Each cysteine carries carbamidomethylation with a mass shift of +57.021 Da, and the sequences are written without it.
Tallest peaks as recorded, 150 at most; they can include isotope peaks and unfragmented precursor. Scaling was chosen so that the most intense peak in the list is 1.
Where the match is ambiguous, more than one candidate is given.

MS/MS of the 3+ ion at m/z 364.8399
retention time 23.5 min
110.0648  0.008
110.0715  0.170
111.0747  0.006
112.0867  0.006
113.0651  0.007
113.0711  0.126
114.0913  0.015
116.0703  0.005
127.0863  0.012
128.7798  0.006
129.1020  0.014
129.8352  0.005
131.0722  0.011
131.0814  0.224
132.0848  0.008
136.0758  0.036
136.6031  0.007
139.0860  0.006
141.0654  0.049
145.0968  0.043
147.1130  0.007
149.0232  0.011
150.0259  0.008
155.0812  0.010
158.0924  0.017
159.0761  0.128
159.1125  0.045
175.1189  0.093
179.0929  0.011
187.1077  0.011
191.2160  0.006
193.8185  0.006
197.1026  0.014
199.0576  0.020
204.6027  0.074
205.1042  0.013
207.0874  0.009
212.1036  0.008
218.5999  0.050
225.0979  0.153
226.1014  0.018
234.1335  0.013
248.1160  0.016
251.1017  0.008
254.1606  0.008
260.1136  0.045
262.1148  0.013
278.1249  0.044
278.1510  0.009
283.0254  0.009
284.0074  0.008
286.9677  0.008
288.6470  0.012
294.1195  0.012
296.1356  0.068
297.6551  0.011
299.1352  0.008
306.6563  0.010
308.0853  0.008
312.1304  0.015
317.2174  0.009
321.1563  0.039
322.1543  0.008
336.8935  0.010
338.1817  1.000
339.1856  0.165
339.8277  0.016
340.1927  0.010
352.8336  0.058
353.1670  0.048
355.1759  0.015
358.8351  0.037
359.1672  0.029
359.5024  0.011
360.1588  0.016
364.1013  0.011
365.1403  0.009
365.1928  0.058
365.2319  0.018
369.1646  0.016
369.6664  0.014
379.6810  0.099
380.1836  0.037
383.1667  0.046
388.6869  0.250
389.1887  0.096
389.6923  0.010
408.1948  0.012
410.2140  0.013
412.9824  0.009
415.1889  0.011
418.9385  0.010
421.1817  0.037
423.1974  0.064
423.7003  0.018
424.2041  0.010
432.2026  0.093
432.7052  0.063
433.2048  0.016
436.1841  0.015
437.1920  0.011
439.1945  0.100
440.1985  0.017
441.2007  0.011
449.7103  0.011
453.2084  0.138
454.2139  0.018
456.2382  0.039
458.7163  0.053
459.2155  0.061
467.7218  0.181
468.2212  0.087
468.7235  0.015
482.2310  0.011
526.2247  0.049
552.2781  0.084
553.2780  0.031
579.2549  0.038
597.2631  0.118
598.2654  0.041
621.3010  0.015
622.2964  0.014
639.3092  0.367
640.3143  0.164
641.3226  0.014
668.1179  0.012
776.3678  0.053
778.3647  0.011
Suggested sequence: GTASHSVDYR (prob. 99%)
PTMs: none
Chemical formula: C45H69N15O17
Error: -1.6 ppm
Explained intensity: 78%
Cleavages seen: 8 of 9
From protein: FAD-dependent oxidoreductase domain-containing protein 2 (FOXRED2, Q8IWF2)
Residues: 383-392
Observed mass: 1091.498 Da
Residues whose order the peaks leave open: G1-T2
Annotation: 110.07 -> imm. H; 111.07 -> imm. H isotope; 112.09 -> imm. R-NH3; 131.08 -> a2; 132.08 -> a2 isotope; 136.08 -> imm. Y; 141.07 -> b2-H2O; 158.09 -> y1-NH3; 159.08 -> b2; 159.11 -> int SV-CO; 175.12 -> y1; 187.11 -> int SV; 197.10 -> int SH-CO; 207.09 -> int SH-H2O; 212.10 -> b3-H2O; 218.60 -> b5-H2O²⁺; 225.10 -> int SH; 226.10 -> int SH isotope; 262.11 -> b6-H2O²⁺; 278.12 -> int ASH-H2O; 294.12 -> int SHS-H2O; 296.14 -> int ASH; 299.14 -> b4-H2O; 312.13 -> int SHS; 321.16 -> y2-NH3; 338.18 -> y2; 339.19 -> y2 isotope; 358.84 -> p-H2O³⁺; 359.17 -> p-H2O³⁺ isotope; 359.50 -> p-H2O³⁺ 2nd isotope; 369.16 -> b8-H2O²⁺; 369.67 -> b8-H2O²⁺ isotope; 379.68 -> y6-H2O²⁺; 380.18 -> y6-H2O²⁺ isotope; 383.17 -> int ASHS; 388.69 -> y6²⁺; 389.19 -> y6²⁺ isotope; 389.69 -> y6²⁺ 2nd isotope; 423.20 -> y7-H2O²⁺; 423.70 -> y7-H2O²⁺ isotope; 424.20 -> y7-H2O²⁺ 2nd isotope; 432.20 -> y7²⁺; 432.71 -> y7²⁺ isotope; 433.20 -> y7²⁺ 2nd isotope; 436.18 -> y3-NH3; 439.19 -> int HSVD; 440.20 -> int HSVD isotope; 453.21 -> y3; 454.21 -> y3 isotope; 458.72 -> y8-H2O²⁺; 459.22 -> y8-H2O²⁺ isotope; 467.72 -> y8²⁺; 468.22 -> y8²⁺ isotope; 468.72 -> y8²⁺ 2nd isotope; 552.28 -> y4; 553.28 -> y4 isotope; 621.30 -> y5-H2O; 622.30 -> b7-H2O; 639.31 -> y5; 640.31 -> y5 isotope; 641.32 -> y5 2nd isotope; 776.37 -> y6

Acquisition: The origin of the sample is Homo sapiens. Fragmentation by HCD.